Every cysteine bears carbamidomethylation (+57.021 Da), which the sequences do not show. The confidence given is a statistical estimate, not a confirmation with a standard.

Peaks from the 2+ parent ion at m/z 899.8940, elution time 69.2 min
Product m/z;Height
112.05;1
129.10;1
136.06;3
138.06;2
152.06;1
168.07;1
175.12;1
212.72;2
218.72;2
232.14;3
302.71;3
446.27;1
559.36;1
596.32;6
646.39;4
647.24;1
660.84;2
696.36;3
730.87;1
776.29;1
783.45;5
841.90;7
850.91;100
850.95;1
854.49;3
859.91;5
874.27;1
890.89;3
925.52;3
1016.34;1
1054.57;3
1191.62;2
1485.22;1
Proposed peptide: [Gln->pyro-Glu]-QES[Phospho]AEHEAAHSLTLGR
Match probability: 99%
Modified residues: cyclisation to pyroglutamate on the N-terminus and phosphorylation on S3
Monoisotopic mass: 1797.7683 Da
Error: +2.9 ppm
Matched intensity: 82%
Bond coverage: 12 of 15
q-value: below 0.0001
Source protein: Spectrin beta chain, non-erythrocytic 4 (SPTBN4, Q9H254)
Protein positions: 2270-2285
Organism: Homo sapiens
Neutral mass: 1797.773 Da
Stretches of unproven order: Q1-S3, T13-L14
Marked peaks: {"prec-H3PO4++": 850.91, "y11++": 596.32, "y7": 783.45, "y6": 646.39, "prec-H2O++": 890.89, "y10": 1054.57, "y8": 854.49, "y2": 232.14, "y9": 925.52, "y13++": 696.36, "y12++": 660.84, "y11": 1191.62, "y5": 559.36, "y1": 175.12, "b7-H3PO4": 776.29, "y14-H3PO4++": 730.87, "b9": 1016.34, "b6-H3PO4": 647.24, "y4": 446.27, "b7": 874.27}

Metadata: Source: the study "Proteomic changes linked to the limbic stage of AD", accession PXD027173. Sample source (organism): Homo sapiens. Conditions of this sample: material: brain tissue, perirhinal cortex; clinical group: Alzheimer's disease (Braak stage III-IV); extract: Fe(III)-IMAC phosphopeptide enrichment. Enzymatic digestion was performed using trypsin. Note that the data were acquired on Q Exactive HF with HCD fragmentation.